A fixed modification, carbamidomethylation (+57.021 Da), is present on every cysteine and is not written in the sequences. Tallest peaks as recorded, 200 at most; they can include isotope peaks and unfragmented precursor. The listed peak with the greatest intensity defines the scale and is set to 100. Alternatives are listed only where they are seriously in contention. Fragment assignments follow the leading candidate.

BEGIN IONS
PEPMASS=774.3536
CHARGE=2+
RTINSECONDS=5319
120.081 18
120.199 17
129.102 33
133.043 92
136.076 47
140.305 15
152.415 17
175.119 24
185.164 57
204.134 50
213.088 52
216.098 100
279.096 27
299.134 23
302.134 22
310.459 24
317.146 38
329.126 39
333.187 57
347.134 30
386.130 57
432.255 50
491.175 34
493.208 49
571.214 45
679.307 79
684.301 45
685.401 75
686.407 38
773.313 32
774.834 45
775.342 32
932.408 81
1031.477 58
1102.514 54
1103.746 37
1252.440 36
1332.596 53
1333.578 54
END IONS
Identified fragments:
y3 +HDD 386.130
y5 +AN 571.214
y6 +L 684.301
y8 +TF 932.408
y9 +V 1031.477
y10 +A 1102.514
y12 +TE 1332.596
b2 +SQ 216.098
b3 +T 317.146
b3-18 299.134
int. TEA 302.134
imm. F 120.081
Ranked matches:
- SQTEAVTFLANHDD (prob. 99%)
PTMs: none; Formula: C65H98N18O26; Monoisotopic mass: 1546.6900 Da; Cleavages seen: 8 of 13; Protein match: Polymerase delta-interacting protein 2 (POLDIP2, Q9Y2S7); Taxon: Homo sapiens; Observed mass: 1546.693 Da; Specificity: one end was not made by the enzyme; Order taken from the database: S1-Q2, T7-F8, A10-N11, H12-D14

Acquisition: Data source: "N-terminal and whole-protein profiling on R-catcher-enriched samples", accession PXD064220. Sample source (organism): Homo sapiens. Sample conditions: material: cell line lysate, R-catcher-enriched proteins; treatment: R-catcher pull-down (N-terminal arginylation binder); extract: whole-protein tryptic digest, high-pH RPLC fractionated; fraction: high-pH fraction 07. For digestion, trypsin was used. For these measurements the instrument was Q Exactive and fragmentation was done by HCD.